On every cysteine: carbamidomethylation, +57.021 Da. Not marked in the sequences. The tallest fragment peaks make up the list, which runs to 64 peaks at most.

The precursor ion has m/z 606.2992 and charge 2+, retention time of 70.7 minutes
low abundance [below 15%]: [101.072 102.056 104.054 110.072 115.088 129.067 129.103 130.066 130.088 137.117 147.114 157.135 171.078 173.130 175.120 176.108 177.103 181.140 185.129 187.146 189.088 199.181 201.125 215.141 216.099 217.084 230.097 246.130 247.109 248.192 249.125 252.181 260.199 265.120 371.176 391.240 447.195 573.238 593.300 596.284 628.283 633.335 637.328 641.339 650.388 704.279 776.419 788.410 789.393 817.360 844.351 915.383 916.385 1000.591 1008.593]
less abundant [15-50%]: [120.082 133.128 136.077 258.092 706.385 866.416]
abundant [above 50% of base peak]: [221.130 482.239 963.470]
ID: TFPCISDMIK
Estimated confidence: 99%
Formula: C53H86N12O16S2
Calculated monoisotopic mass: 1210.5726 Da
Intensity explained: 65%
Cleavages seen: 7 of 9
Protein: Tyrosine-protein kinase Lyn (LYN, P07948)
Position in protein: 200-209
Precursor neutral mass: 1210.584 Da
Order taken from the database: T1-F2, S6-D7
Peak identities:
104.054 imm(M)
120.082 imm(F)
129.103 y(1)-H2O
130.088 y(1)-NH3
147.114 y(1)
173.130 int IS-CO
201.125 int IS
221.130 a(2)
230.097 int PC-CO
249.125 b(2)
258.092 int PC
260.199 y(2)
371.176 int PCI
391.240 y(3)
447.195 int ISDM
482.239 y(8)²⁺
573.238 int PCISD
593.300 y(5)
704.279 int PCISDM
706.385 y(6)
866.416 y(7)
963.470 y(8)

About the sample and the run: Species sampled: Homo sapiens. Experimental condition: extract: whole proteome; method: triplex SILAC (light/medium/heavy), basic reversed-phase fractionation, Q Exactive; silac mix: light DMSO, medium lenalidomide 1 uM, heavy lenalidomide 10 uM; fraction: 18. Frag. method: HCD.